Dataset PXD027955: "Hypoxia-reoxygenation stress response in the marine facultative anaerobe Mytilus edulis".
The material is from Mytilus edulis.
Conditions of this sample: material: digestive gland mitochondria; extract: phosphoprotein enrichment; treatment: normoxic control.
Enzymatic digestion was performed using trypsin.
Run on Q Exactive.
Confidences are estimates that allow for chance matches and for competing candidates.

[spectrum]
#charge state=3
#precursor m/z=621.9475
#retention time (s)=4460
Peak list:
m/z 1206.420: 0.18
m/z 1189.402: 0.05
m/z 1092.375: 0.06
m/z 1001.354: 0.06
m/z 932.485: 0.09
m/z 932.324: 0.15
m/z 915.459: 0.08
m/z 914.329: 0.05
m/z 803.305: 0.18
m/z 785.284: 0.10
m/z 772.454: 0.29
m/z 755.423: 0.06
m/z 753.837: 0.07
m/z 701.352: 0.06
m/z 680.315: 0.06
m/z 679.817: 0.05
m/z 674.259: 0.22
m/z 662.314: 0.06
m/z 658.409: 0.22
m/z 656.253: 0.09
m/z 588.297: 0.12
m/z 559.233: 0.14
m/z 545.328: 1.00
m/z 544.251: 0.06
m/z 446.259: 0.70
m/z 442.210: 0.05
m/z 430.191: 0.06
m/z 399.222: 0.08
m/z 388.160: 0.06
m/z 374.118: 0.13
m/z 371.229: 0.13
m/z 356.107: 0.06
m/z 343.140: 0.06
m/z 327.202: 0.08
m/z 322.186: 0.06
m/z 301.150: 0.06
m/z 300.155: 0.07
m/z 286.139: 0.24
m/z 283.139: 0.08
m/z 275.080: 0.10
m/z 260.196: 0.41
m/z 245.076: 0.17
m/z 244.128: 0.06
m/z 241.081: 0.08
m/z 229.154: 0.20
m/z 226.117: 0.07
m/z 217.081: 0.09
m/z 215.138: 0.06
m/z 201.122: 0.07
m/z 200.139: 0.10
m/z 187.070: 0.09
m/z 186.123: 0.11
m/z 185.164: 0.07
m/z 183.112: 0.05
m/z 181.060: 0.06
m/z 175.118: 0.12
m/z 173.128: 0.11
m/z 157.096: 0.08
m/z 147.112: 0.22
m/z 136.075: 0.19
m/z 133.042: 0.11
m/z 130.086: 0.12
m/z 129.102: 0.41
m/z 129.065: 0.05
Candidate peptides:
1. GKDEEDEEC[Carbamidomethyl]NIVGELK (0.99)
Modifications: carbamidomethylation on C9; Chemical formula: C75H122N20O33S; Calculated mass: 1862.8204 Da; Precursor mass error: +0.2 ppm; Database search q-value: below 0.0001; Taxon: Mytilus edulis; Neutral mass: 1862.821 Da
Fragment assignments:
mz,ion
129.10,y1-H2O
130.09,y1-NH3
133.04,imm(C(cam))
147.11,y1
157.10,VG internal
186.12,b2
187.07,GE internal
217.08,DE-CO internal
244.13,KD internal
245.08,DE internal
260.20,y2
275.08,C[Carbamidomethyl]N internal
283.14,b3-H2O
286.14,VGE internal
300.16,GEL internal
301.15,b3
327.20,NIV internal
356.11,DEE-H2O internal
371.23,y3-H2O
374.12,DEE internal
388.16,C[Carbamidomethyl]NI internal
399.22,IVGE internal
430.19,b4
446.26,y4
545.33,y5
559.23,b5
656.25,b6-H2O
658.41,y6
674.26,b6
755.42,y7-NH3
772.45,y7
803.31,b7
914.33,b8-H2O
915.46,y8-NH3
932.49,y8
1092.38,b9
1206.42,b10